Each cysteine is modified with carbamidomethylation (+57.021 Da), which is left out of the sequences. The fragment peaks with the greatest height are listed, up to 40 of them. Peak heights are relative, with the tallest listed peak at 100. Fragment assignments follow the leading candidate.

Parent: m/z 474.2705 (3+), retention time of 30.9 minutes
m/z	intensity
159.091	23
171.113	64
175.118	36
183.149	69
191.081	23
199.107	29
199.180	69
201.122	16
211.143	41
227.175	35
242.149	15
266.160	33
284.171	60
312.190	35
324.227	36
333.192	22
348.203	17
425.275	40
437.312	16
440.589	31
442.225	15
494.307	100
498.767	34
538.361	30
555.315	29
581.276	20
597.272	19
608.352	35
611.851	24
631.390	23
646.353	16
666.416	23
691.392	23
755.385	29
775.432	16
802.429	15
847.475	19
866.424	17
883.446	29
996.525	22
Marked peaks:
- y(2), 284.171
- y(4), 494.307
- y(5), 608.352
- y(6), 755.385
- y(7), 883.446
- y(7)^2, 442.225
- y(8), 996.525
- y(8)^2, 498.767
- y(9)^2, 555.315
- y(10)^2, 611.851
- y(11)^3, 440.589
- b(2), 199.107
- b(3), 312.190
- b(4), 425.275
- b(5), 538.361
- b(6), 666.416
- y(2)-18, 266.160
- y(6)-64, 691.392
- y(7)-17, 866.424
- a(2), 171.113
- int(PL-28), 183.149
- int(LL-28), 199.180
- int(PL), 211.143
- int(LL), 227.175
- int(LQ), 242.149
- int(PLL), 324.227
- int(PIH), 348.203
- int(PLLL), 437.312
Plausible peptides:
- TPLLLQM(ox)NPIHK [0.99]
Modified residues: oxidation on M7
Molecular formula: C64H109N17O17S
Precursor error: -0.8 ppm
Explained intensity: 80%
Backbone bonds with an ion: 9 of 11
Neutral mass: 1419.790 Da

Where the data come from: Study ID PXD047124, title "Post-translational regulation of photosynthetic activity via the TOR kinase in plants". organism=Nicotiana benthamiana. Sample details: material: leaf; treatment: biotin labelling; time: 30 min; extract: streptavidin enrichment of biotinylated proteins. Enzymatic digestion was performed using trypsin. Peptides were fragmented with HCD and the spectra were recorded on Q Exactive.